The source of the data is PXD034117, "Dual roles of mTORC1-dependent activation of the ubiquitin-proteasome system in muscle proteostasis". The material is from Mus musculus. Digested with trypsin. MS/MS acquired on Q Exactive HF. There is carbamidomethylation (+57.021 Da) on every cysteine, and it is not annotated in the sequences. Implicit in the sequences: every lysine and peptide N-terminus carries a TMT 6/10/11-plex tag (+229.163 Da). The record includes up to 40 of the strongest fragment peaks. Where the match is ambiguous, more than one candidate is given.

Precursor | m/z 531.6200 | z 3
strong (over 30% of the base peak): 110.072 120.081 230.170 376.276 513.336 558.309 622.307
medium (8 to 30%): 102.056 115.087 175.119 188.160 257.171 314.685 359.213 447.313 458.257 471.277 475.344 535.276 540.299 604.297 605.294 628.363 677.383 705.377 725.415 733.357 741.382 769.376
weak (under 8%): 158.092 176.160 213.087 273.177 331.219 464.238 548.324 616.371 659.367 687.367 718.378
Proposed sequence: M(ox)SASFVPDHK (prob. 90%)
Error: -3.3 ppm
From protein: Ryanodine receptor 1 (Ryr1, E9PZQ0)
Organism: Mus musculus
Residues whose order the peaks leave open: M1-S2
Annotated peaks:
imm(H) 110.072
imm(F) 120.081
int PD 213.087
whole tag 230.170
y2(2+) 257.171
y3(2+) 314.685
y1 376.276
b2 464.238
b3-CH4SO 471.277
y2 513.336
b3 535.276
b4-CH4SO 558.309
b4-H2O 604.297
b4 622.307
y3 628.363
b5-CH4SO 705.377
y4 725.415
a5 741.382
b5 769.376